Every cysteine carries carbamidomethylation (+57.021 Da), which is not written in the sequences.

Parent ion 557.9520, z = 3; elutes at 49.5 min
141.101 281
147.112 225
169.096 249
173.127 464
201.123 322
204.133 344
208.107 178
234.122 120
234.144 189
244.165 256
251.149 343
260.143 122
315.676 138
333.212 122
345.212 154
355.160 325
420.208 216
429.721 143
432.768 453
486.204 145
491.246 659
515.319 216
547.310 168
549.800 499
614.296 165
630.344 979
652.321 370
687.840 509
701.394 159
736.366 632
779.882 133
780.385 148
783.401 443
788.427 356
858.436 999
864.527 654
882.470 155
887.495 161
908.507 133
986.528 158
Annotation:
* 147.112 = y1+
* 204.133 = y2+
* 420.208 = y4+
* 630.344 = y6+
* 315.676 = y6++
* 858.436 = y8+
* 429.721 = y8++
* 986.528 = y9+
* 652.321 = y12++
* 687.840 = y13++
* 736.366 = y14++
* 491.246 = y14+++
* 779.882 = y15++
* 201.123 = b2+
* 173.127 = a2+
* 141.101 = int(PA-CO)
* 169.096 = int(PA)
* 260.143 = int(MK)
* 355.160 = int(PAGE)
* 486.204 = int(PAGEM)
* 614.296 = int(PAGEMK)
* 780.385 = y15++ isotope
Likeliest peptide: LSPAGEMKPMPLSEGK
Estimated probability: 99%
Chemical formula: C72H122N18O23S2; Intensity explained: 62%; Bonds covered: 10 of 15; Species: Homo sapiens; Precursor neutral mass: 1670.834 Da; Stretches of unproven order: G5-M7, P9-M10, P11-L12, S13-E14
Probable second peptide in the scan: QTVSWAVTPK, 2+, precursor 558.80. Ions: y2+ 244.165, y3+ 345.212, y5+ 515.319, y6+ 701.394, y7+ 788.427, y8+ 887.495

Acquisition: Organism of origin: Homo sapiens. The sample: material: retinal pigment epithelium, organelle-enriched fraction; clinical group: no AMD (Minnesota Grading System stage 1). Digestion of the proteins employed trypsin. Acquisition instrument: Orbitrap Fusion Lumos.